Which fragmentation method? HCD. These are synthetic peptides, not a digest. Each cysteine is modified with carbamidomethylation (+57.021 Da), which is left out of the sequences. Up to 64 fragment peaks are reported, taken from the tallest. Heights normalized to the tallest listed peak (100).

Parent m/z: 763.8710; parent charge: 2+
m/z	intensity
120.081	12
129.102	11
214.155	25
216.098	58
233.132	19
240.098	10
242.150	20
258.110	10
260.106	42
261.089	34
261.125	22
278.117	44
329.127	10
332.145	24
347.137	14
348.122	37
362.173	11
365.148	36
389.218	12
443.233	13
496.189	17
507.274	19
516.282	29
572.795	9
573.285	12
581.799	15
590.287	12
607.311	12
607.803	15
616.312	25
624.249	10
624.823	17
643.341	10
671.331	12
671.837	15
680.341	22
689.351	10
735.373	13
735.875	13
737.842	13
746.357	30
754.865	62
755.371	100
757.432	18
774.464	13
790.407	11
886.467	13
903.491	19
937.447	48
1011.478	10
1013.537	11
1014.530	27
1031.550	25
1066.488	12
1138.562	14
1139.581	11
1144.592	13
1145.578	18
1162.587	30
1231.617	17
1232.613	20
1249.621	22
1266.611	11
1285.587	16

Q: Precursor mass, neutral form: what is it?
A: 1525.727 Da, where the mass equals 2 times (m/z − 1.00728).

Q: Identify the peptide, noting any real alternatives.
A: QLFKGTVEQMSQM 99%

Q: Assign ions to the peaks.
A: 278.117 y2 | 365.148 y3 | 496.189 y4 | 624.249 y5 | 1285.587 y11 | 242.150 b2 | 389.218 b3 | 903.491 b8 | 1031.550 b9 | 516.282 b9++ | 1162.587 b10 | 581.799 b10++ | 1249.621 b11 | 689.351 b12++ | 260.106 y2-H2O | 261.089 y2-NH3 | 347.137 y3-H2O | 348.122 y3-NH3 | 757.432 b7-NH3 | 886.467 b8-NH3 | 1013.537 b9-H2O | 1014.530 b9-NH3 | 507.274 b9-H2O++ | 1144.592 b10-H2O | 572.795 b10-H2O++ | 573.285 b10-NH3++ | 1231.617 b11-H2O | 616.312 b11-H2O++ | 680.341 b12-H2O++ | 214.155 a2 | 754.865 parent-H2O++ | 216.098 SQ internal | 240.098 EQ-H2O internal | 258.110 EQ internal | 120.081 immonium F | 755.371 parent-H2O++ M+1 | 1232.613 b11-H2O M+1

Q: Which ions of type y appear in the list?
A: y2, y3, y4, y5 and y11.

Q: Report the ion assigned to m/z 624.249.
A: The peak at m/z 624.249 is the ion y5, which here means the last 5 residues (QMSQM), charge 1+.